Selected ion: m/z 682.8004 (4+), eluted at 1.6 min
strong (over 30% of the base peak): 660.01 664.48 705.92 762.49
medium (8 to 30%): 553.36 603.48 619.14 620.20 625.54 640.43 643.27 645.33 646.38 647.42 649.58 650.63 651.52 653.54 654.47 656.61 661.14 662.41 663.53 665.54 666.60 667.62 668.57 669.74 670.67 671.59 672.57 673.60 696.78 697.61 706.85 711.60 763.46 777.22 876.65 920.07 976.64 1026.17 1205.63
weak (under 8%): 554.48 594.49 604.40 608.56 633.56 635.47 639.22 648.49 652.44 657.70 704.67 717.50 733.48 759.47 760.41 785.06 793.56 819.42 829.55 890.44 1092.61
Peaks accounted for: 705.92 is y12(2+); 762.49 is y13(2+); 876.65 is y15(2+); 920.07 is y16(2+); 976.64 is y17(2+); 1026.17 is y18(2+); 717.50 is y19(3+); 777.22 is b7; 890.44 is b8; 1092.61 is b10; 1205.63 is b11; 660.01 is b12(2+); 759.47 is b7-H2O; 760.41 is b7-NH3
Likeliest peptide: EGDNYVVLSDILGDEDHLGDM[Dioxidation]DFK
Certainty: speculative
Observed mass: 2727.172 Da

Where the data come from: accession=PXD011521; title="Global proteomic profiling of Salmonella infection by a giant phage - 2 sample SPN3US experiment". Enzyme used for proteolysis: trypsin. Measurements were performed with LTQ Orbitrap Velos as the instrument. Fragment masses are of low resolution, good to about 0.5 m/z.